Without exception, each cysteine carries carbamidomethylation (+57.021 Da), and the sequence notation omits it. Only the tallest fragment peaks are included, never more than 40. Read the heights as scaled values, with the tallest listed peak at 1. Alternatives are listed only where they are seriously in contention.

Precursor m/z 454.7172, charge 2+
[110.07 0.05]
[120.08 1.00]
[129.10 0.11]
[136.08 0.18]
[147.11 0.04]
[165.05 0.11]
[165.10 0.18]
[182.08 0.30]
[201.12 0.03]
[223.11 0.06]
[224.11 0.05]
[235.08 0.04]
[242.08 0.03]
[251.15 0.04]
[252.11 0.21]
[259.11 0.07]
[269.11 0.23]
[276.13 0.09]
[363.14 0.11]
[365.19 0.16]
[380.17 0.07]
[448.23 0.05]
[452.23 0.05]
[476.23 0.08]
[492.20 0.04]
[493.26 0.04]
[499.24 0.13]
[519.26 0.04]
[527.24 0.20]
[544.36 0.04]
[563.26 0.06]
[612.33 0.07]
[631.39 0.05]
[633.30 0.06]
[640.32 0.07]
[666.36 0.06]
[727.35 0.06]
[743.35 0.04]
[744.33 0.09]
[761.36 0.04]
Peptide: FQNHISY
Certainty: 99%
Precursor error: +1.1 ppm | Intensity explained: 75% | Observed mass: 907.420 Da
Fragment assignments:
[110.07 0.05] [immonium H]
[120.08 1.00] [immonium F]
[129.10 0.11] [none]
[136.08 0.18] [immonium Y]
[147.11 0.04] [none]
[165.05 0.11] [none]
[165.10 0.18] [none]
[182.08 0.30] [y1]
[201.12 0.03] [int. IS]
[223.11 0.06] [none]
[224.11 0.05] [int. NH-CO]
[235.08 0.04] [none]
[242.08 0.03] [none]
[251.15 0.04] [int. HI]
[252.11 0.21] [int. NH]
[259.11 0.07] [b2-NH3]
[269.11 0.23] [y2]
[276.13 0.09] [b2]
[363.14 0.11] [none]
[365.19 0.16] [int. NHI]
[380.17 0.07] [int. QNH]
[448.23 0.05] [none]
[452.23 0.05] [int. NHIS]
[476.23 0.08] [none]
[492.20 0.04] [none]
[493.26 0.04] [none]
[499.24 0.13] [a4]
[519.26 0.04] [y4]
[527.24 0.20] [b4]
[544.36 0.04] [none]
[563.26 0.06] [none]
[612.33 0.07] [a5]
[631.39 0.05] [none]
[633.30 0.06] [y5]
[640.32 0.07] [b5]
[666.36 0.06] [none]
[727.35 0.06] [b6]
[743.35 0.04] [y6-H2O]
[744.33 0.09] [y6-NH3]
[761.36 0.04] [y6]

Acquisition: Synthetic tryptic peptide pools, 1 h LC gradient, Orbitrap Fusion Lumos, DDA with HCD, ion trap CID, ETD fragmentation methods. Recorded for this sample: run type: standard; material: synthetic tryptic peptide pool. Ion dissociation was performed by HCD. Origin: chemical peptide synthesis.